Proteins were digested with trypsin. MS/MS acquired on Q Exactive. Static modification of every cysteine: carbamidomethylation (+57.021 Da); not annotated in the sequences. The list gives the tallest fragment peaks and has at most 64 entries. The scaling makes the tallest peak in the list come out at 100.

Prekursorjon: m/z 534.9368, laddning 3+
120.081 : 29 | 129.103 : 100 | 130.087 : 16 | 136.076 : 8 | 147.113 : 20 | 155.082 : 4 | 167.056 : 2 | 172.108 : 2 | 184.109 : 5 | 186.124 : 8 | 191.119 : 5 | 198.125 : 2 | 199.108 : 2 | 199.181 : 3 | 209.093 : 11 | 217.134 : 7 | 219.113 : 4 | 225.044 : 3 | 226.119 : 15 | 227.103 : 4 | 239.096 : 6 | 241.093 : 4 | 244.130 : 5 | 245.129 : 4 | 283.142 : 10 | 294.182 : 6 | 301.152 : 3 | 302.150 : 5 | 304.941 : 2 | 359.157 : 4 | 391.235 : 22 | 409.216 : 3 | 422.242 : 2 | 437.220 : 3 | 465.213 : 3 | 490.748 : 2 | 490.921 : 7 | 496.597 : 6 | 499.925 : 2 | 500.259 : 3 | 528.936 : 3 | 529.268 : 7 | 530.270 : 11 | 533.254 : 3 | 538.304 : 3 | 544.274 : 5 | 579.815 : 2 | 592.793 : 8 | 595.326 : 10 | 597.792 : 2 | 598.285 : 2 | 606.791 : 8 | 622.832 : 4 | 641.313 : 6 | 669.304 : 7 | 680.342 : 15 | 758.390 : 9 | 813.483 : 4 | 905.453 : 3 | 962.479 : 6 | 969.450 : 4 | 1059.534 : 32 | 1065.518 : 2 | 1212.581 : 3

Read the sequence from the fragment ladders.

The precursor sits at m/z 534.9368 with charge 3+, so the neutral mass is 1601.789 Da.

Starting from water plus a proton (19.018), the y series reads from the C-terminus:
y1 147.113: +128.095 = K
y2 294.182: +147.069 = F
y3 391.235: +97.053 = P
y4 538.304: +147.069 = F
y5 595.326: +57.022 = G
y6 758.390: +163.064 = Y
y7 905.453: +147.063 = F
y8 962.479: +57.026 = G
y9 1059.534: +97.055 = P
Spacing between the final y ion and MH+: 543.26 = a gap, left open

b series, read from the N-terminus, starting from a proton (1.007):
b2 244.130: +243.123 = a gap, perhaps D + K, or R + S
b3 359.157: +115.027 = D
b5 544.274: +185.117 = a gap, perhaps G + K
b 1212.581: +668.307 = a gap, left open
Subtracting water and the last b ion from MH+: 372.20 = a gap, left open

Partial sequence: <gap 243.123>D<gap 185.117>PGFYGFPFK.

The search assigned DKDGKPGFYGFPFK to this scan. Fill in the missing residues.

The gap of 243.123 is DK, calculated 243.122.
The gap of 185.117 is GK, calculated 185.116.
Its calculated mass is 1601.788 Da, and the precursor gives 1601.789.

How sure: high, 99%
Labelled peaks: 120.081 F immonium | 129.103 y1-H2O | 130.087 y1-NH3 | 136.076 Y immonium | 147.113 y1 | 155.082 int PG | 186.124 int GK | 217.134 int FP-CO | 226.119 b2-H2O | 227.103 b2-NH3 | 244.130 b2 | 245.129 int FP | 294.182 y2 | 301.152 int KDG | 302.150 int PGF | 359.157 b3 | 391.235 y3 | 465.213 int PGFY | 496.597 y13+++ | 528.936 precursor-H2O+++ | 529.268 precursor-NH3+++ | 530.270 y9++ | 533.254 b10++ | 538.304 y4 | 544.274 b5 | 595.326 y5 | 606.791 b11++ | 622.832 y11++ | 669.304 int PGFYGF | 680.342 y12++ | 758.390 y6 | 905.453 y7 | 962.479 y8 | 1059.534 y9 | 1212.581 b11